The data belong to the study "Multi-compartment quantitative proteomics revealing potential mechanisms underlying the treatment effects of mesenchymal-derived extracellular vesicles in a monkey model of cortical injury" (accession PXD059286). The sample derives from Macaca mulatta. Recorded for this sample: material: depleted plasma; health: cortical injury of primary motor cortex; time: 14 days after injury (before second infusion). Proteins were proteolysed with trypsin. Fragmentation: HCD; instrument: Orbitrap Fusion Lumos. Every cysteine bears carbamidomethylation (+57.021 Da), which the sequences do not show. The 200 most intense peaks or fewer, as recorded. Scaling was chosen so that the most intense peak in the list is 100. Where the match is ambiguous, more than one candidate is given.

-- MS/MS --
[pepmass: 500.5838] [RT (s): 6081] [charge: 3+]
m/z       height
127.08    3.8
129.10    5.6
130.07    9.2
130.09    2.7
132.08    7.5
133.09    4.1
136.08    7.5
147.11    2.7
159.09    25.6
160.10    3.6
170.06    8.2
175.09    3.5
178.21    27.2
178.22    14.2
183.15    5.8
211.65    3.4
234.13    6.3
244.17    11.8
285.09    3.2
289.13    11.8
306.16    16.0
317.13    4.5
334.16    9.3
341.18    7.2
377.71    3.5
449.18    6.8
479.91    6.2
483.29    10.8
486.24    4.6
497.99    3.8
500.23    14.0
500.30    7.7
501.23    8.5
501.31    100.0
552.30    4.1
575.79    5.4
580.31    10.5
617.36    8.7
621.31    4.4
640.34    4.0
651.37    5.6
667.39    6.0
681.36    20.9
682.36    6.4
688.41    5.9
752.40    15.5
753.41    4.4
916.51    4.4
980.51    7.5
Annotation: y(1) at 147.11 | y(5) at 580.31 | y(6) at 681.36 | y(6)++ at 341.18 | y(7) at 752.40 | y(9) at 980.51 | b(2) at 334.16 | y(1)-H2O at 129.10 | y(1)-NH3 at 130.09 | y(6)-CH4SO at 617.36 | y(9)-CH4SO at 916.51 | a(2) at 306.16 | int(FWD) at 449.18 | Imm-W at 159.09 | Imm-W iso1 at 160.10 | y(6) iso1 at 682.36 | y(7) iso1 at 753.41
Best candidate: WFWDLATGTM(ox)KK [firm, 99%]
Modifications: oxidation on M10 | Formula: C71H102N16O18S | Mass error: +1.1 ppm | Backbone bonds with an ion: 6 of 11 | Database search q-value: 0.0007 | Neutral mass: 1498.730 Da | Residues the ladder does not order: W1-F2, D4-L5, G8-K11